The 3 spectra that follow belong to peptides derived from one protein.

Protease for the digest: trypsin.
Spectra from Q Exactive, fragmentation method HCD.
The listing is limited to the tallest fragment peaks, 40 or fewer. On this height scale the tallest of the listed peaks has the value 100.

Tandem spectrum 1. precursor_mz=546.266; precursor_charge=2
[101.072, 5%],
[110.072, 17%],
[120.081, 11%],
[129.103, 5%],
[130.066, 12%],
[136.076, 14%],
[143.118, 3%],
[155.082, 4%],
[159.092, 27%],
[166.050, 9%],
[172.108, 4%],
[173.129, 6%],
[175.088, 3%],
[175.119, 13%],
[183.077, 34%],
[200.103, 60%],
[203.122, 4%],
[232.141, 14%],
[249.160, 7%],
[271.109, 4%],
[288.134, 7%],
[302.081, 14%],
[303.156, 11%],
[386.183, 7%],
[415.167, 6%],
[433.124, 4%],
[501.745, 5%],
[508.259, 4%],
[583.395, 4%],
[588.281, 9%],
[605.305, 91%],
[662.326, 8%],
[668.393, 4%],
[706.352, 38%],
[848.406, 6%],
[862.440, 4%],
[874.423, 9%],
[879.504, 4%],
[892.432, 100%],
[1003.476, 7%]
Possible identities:
  AQWTPFEGR (very strong, 99%)
Assigned peaks:
101.072: immonium Q
120.081: immonium F
159.092: immonium W
172.108: a2
175.119: y1
183.077: b2-NH3
200.103: b2
232.141: y2
288.134: WT internal
303.156: y5++
386.183: b3
501.745: y8-H2O++
588.281: y5-NH3
605.305: y5
706.352: y6
874.423: y7-H2O
892.432: y7

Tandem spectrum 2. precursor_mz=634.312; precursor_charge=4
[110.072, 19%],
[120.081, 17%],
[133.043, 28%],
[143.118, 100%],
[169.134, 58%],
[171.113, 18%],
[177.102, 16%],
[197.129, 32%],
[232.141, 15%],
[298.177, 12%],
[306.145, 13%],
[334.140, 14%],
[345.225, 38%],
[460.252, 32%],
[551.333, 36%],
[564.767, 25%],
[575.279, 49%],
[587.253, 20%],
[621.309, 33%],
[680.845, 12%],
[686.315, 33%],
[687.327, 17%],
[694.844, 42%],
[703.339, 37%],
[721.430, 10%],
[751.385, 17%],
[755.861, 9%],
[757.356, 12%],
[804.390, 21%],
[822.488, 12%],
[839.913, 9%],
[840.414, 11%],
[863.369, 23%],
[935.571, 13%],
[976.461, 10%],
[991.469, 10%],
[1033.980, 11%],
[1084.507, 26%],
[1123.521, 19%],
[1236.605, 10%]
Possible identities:
  GIPVTC[+57.0215]EVAPHHLFLC[+57.0215]QDDLGR (very strong, 99%)
Assigned peaks:
110.072: immonium H
120.081: immonium F
133.043: immonium C(cam)
143.118: a2
169.134: PV-CO internal
171.113: b2
197.129: PV internal
232.141: y2
298.177: PVT internal
345.225: y3
460.252: y4
575.279: y5
587.253: PVTC[+57.0215]E internal
686.315: y6-NH3
703.339: y6
755.861: y12++
757.356: b7
804.390: y13++
839.913: y14++
840.414: y14++ isotope
863.369: y7
976.461: y8
1033.980: y17++
1084.507: y18++
1123.521: y9
1236.605: y10

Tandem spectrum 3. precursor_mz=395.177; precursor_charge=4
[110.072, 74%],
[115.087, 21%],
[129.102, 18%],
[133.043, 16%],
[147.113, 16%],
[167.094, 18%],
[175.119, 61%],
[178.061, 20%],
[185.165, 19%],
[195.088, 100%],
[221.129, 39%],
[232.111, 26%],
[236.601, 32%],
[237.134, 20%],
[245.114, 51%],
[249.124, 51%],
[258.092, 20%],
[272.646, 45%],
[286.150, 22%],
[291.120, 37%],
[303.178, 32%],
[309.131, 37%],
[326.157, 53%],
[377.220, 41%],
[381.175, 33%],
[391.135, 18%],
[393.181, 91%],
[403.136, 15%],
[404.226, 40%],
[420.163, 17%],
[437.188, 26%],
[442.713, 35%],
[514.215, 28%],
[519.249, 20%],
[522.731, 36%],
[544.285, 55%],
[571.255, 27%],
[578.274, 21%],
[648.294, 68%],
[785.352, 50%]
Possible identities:
  GHNQPC[+57.0215]VHEDTQR (very strong, 99%)
Assigned peaks:
110.072: immonium H
133.043: immonium C(cam)
167.094: a2
175.119: y1
195.088: b2
237.134: VH internal
258.092: PC[+57.0215] internal
286.150: y2-NH3
291.120: b3-H2O
303.178: y2
309.131: b3
381.175: y9+++
393.181: y6++
404.226: y3
420.163: b4-NH3
437.188: b4
442.713: y7++
514.215: y8-NH3++
519.249: y4
522.731: y8++
571.255: y9++
648.294: y5
785.352: y6

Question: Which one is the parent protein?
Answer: Multifunctional protein CAD (CAD, A0A8V0Y085, Gallus gallus).